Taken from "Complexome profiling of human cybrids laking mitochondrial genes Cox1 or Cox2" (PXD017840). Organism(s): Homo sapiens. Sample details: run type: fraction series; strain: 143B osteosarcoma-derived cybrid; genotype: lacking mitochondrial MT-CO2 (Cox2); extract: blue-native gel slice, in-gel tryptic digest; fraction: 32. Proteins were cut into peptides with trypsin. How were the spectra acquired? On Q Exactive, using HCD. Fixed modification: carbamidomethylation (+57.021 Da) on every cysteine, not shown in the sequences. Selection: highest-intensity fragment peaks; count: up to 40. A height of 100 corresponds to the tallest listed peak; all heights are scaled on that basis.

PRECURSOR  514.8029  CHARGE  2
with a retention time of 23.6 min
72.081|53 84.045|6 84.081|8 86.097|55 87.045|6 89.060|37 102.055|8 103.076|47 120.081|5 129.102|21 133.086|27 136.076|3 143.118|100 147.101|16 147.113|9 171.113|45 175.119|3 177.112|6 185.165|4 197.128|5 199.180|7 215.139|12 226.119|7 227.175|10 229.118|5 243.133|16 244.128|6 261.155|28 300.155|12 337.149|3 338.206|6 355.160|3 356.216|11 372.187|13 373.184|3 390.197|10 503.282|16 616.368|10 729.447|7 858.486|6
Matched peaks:
imm(E-H2O): 84.045
imm(K-NH3): 84.081
imm(L/I): 86.097
imm(E): 102.055
y1-H2O: 129.102
y1: 147.113
y2-NH3: 244.128
y2: 261.155
b3: 300.155
int LLE-H2O: 338.206
int LLE: 356.216
y3-H2O: 372.187
y3: 390.197
y4: 503.282
y5: 616.368
y6: 729.447
Best match: ADLLLLENK
Confidence in the match: 0.99
Molecular formula: C46H81N11O15
Calculated mass: 1027.5914 Da
Mass error: -0.1 ppm
Share of listed intensity explained: 34%
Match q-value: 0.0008
Source protein: Coiled-coil domain-containing protein 175 (CCDC175, P0C221)
Position in protein: 653-661
Species: Homo sapiens
Precursor neutral mass: 1027.591 Da
Order taken from the database: A1-L3